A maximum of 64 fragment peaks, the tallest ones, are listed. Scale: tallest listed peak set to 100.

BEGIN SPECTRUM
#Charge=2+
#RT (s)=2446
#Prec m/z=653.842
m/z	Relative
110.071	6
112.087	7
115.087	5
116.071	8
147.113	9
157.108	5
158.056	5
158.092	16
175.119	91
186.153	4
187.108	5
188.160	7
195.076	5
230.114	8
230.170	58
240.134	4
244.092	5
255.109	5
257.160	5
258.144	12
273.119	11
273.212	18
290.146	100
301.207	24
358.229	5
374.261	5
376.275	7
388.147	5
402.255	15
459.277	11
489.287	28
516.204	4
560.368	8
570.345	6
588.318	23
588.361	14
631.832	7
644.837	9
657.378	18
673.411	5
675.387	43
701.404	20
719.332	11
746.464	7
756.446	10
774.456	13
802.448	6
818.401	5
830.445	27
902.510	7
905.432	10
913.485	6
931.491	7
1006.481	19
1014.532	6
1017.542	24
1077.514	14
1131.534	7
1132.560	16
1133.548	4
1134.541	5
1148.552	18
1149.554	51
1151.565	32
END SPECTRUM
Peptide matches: {"(tmt)-ATSVSVQDDR": 0.99}
Formula: C50[13C]4H92N15[15N]O21 | Monoisotopic mass: 1305.6727 Da | Cleavages seen: 9 of 9 | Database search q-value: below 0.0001 | Protein: DNA mismatch repair protein Msh3 (MSH3, P20585) | Neutral mass: 1305.669 Da
Labelled peaks:
* 112.087 = imm(R-NH3)
* 157.108 = y1-H2O
* 158.092 = y1-NH3
* 175.119 = y1
* 187.108 = internal SV
* 230.170 = tag ion
* 244.092 = internal QD
* 273.119 = y2-NH3
* 273.212 = a1
* 290.146 = y2
* 301.207 = b1
* 374.261 = a2
* 388.147 = y3-NH3
* 402.255 = b2
* 489.287 = b3
* 516.204 = y4-NH3
* 570.345 = b4-H2O
* 588.361 = b4
* 644.837 = p-H2O++
* 657.378 = b5-H2O
* 675.387 = b5
* 719.332 = y6
* 746.464 = a6
* 756.446 = b6-H2O
* 774.456 = b6
* 818.401 = y7
* 902.510 = b7
* 905.432 = y8
* 1006.481 = y9
* 1017.542 = b8
* 1132.560 = b9

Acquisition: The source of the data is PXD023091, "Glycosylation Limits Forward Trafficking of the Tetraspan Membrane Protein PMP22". organism=Homo sapiens. Recorded for this sample: strain: HEK293; material: cell lysate; treatment: anti-myc co-immunoprecipitation (PMP22 bait); extract: anti-myc immunoprecipitate; method: TMT 6-plex, MudPIT LC-MS/MS. Proteolytic enzyme: trypsin. Fragmentation technique: HCD.